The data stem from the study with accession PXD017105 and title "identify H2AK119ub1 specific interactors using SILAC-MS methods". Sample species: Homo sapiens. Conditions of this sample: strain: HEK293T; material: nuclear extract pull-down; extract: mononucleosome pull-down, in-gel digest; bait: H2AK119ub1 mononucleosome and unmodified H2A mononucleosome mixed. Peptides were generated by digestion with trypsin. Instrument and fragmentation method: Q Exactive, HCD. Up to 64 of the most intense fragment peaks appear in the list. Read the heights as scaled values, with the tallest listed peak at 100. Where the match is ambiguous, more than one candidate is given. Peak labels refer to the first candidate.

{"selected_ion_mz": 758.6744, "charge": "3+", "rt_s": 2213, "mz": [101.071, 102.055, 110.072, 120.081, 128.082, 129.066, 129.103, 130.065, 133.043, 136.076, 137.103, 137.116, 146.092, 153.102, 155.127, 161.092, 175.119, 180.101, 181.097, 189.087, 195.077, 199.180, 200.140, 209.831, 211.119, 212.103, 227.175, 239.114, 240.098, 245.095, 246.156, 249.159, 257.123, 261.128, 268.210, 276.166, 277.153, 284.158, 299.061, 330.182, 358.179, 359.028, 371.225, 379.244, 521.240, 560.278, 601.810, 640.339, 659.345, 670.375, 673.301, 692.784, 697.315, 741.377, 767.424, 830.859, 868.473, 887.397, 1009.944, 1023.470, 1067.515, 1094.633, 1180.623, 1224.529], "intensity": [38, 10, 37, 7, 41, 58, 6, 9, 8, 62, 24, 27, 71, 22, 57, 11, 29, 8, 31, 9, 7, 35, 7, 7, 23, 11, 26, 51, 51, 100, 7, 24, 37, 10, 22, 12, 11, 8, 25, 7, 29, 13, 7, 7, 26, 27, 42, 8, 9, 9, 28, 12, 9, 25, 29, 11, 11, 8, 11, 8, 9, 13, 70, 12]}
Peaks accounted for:
y1	155.127
y2	268.210
y5	640.339
y6	741.377
y10	1224.529
y11^2	692.784
y13^2	830.859
y14^2	887.397
y16^3	673.301
b2	257.123
y1-18	137.116
y3-18	379.244
b2-18	239.114
b2-17	240.098
a1	101.071
internal PM[Oxidation]I	358.179
internal PM[Oxidation]IY	521.240
imm E	102.055
imm H	110.072
imm C(cam)	133.043
imm Y	136.076
Assignment: QQPM[Oxidation]IYIC[Carbamidomethyl]GEC[Carbamidomethyl]HTENEIK[Label:13C(6)15N(2)]
ID confidence: very likely, 95%
Not ruled out: n/a
Precursor error: +0.3 ppm; Share of listed intensity explained: 38%; Cleavages seen: 9 of 17; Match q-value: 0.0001; Protein match: DNA-directed RNA polymerases I, II, and III subunit RPABC4 (POLR2K, P53803); Organism: Homo sapiens; Neutral mass: 2273.001 Da